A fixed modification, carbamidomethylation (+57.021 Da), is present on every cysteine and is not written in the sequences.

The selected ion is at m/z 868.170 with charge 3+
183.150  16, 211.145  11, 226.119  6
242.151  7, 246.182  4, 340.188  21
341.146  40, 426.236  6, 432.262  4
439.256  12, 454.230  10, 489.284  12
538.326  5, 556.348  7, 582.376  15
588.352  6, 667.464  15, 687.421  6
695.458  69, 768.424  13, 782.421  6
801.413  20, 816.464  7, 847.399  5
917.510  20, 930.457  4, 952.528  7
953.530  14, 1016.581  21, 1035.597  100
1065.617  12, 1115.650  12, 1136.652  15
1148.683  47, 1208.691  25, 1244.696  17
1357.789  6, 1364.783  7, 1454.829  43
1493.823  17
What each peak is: y2 +VK 246.182, y3 +W 432.262, y4 +G 489.284, y5 +V 588.352, y6 +V 687.421, y7 +E 816.464, y8 +T 917.510, y9 +V 1016.581, y10 +V 1115.650, y11 +E 1244.696, y12 +I 1357.789, y13 +P 1454.829, b6 582.376, b7 +I 695.458, b10 +PQD 1035.597, b11 +I 1148.683, a7 667.464, IP-CO internal 183.150, IP internal 211.145, PQ internal 226.119, PIE internal 340.188, PQD internal 341.146, DIPI internal 439.256, IPQD internal 454.230, PIEVV internal 538.326
Putative peptide: RGGLVVIPQDIPIEVVTEVVGWVK (prob. 99%)
Modifications: none
Monoisotopic mass: 2601.4894 Da
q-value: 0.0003
Protein match: GMP reductase (guaB3, A0ABY3ZAC7)
Position in protein: 67-90
Organism: Streptomyces rimosus
Measured neutral mass: 2601.488 Da

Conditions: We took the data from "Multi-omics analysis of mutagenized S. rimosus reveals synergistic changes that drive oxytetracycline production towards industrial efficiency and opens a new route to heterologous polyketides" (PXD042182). Sample source (organism): Streptomyces rimosus subsp. rimosus. The sample: material: cells. Proteins were proteolysed with trypsin. Which instrument? Q Exactive HF. The peak lists were processed by MaxQuant, which moves fragments of known charge to their 1+ m/z.